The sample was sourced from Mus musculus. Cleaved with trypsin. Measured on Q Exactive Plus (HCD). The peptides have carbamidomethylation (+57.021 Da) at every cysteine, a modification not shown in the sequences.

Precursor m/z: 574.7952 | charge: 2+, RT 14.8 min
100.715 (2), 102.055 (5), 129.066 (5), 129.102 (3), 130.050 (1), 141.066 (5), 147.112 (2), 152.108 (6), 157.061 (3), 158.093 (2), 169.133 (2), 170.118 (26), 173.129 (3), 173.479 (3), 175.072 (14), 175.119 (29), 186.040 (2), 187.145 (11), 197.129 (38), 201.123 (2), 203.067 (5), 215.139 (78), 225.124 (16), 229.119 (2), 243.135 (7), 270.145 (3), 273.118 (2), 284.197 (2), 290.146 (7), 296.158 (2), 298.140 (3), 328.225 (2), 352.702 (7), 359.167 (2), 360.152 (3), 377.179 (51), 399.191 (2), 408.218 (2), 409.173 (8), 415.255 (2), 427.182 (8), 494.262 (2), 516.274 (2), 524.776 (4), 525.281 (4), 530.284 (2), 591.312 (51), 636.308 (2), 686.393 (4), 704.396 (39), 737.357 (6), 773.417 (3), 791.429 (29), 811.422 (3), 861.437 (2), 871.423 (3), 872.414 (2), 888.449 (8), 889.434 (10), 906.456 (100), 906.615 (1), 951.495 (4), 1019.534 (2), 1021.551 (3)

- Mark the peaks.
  [(175.12, "y1+"), (290.15, "y2+"), (377.18, "y3+"), (591.31, "y4+"), (296.16, "y4++"), (704.40, "y5+"), (352.70, "y5++"), (791.43, "y6+"), (906.46, "y7+"), (1019.53, "y8+"), (243.14, "b2+"), (158.09, "y1-NH3+"), (273.12, "y2-NH3+"), (359.17, "y3-H2O+"), (360.15, "y3-NH3+"), (773.42, "y6-H2O+"), (888.45, "y7-H2O+"), (889.43, "y7-NH3+"), (225.12, "b2-H2O+"), (427.18, "b4-H2O+"), (102.06, "a1+"), (215.14, "a2+"), (173.13, "int(SL-CO)"), (175.07, "int(DS-CO)"), (201.12, "int(SL)"), (203.07, "int(DS)"), (229.12, "int(LD)"), (328.23, "int(LK(hib))"), (415.26, "int(SLK(hib))"), (530.28, "int(DSLK(hib))")]

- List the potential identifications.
    ELDSLK(hib)SDR | fairly high, 90%

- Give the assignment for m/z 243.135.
  m/z 243.135 = b2+; the first 2 residues (EL), charge 1+.